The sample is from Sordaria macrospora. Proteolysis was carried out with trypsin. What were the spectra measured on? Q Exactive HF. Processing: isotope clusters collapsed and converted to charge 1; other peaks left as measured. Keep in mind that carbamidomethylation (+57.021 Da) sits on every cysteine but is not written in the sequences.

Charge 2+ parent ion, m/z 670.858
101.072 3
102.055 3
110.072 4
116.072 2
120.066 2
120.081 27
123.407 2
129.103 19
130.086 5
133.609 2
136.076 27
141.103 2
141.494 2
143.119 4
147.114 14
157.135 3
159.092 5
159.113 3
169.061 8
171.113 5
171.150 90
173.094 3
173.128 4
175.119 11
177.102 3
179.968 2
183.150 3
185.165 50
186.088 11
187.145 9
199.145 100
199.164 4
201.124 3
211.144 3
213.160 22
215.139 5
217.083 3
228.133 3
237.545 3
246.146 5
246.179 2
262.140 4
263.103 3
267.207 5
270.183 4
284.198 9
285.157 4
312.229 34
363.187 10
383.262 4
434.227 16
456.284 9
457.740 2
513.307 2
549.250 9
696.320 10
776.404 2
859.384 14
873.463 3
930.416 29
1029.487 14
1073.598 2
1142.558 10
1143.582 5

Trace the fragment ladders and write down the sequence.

From precursor m/z 670.858 and charge 2+, the neutral mass comes to 1339.701 Da.

From a start of water plus a proton (19.018), the y ions read from the C-terminal end:
y1 147.114: +128.096 = K
y2 262.140: +115.026 = D
y3 363.187: +101.047 = T
y4 434.227: +71.040 = A
y5 549.250: +115.023 = D
y6 696.320: +147.070 = F
y7 859.384: +163.064 = Y
y8 930.416: +71.032 = A
y9 1029.487: +99.071 = V
From the last y ion to the whole peptide (MH+): 311.22 = a gap of unknown composition

For the b series, read from the N-terminus and start from a proton (1.007):
b2 199.145: +198.138 = tentatively V + V
b3 312.229: +113.084 = L/I

The steps fix (198.138 Da)LVAYFDATDK, where a mass stands for residues that they leave open. Any L could be I.

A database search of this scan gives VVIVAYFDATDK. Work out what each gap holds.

198.138 = VV (calculated 198.137)
Whole peptide: calculated 1339.702 Da, measured 1339.701.

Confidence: high
Fragment matches: 147.114 (y1) | 262.140 (y2) | 363.187 (y3) | 434.227 (y4) | 549.250 (y5) | 696.320 (y6) | 859.384 (y7) | 930.416 (y8) | 1029.487 (y9) | 199.145 (b2) | 312.229 (b3) | 129.103 (y1-H2O) | 130.086 (y1-NH3) | 171.150 (a2) | 143.119 (int(VA-CO)) | 171.113 (int(VA)) | 185.165 (int(VI-CO)) | 213.160 (int(VI)) | 217.083 (int(TD)) | 263.103 (int(FD)) | 284.198 (int(IVA)) | 120.081 (imm(F)) | 136.076 (imm(Y))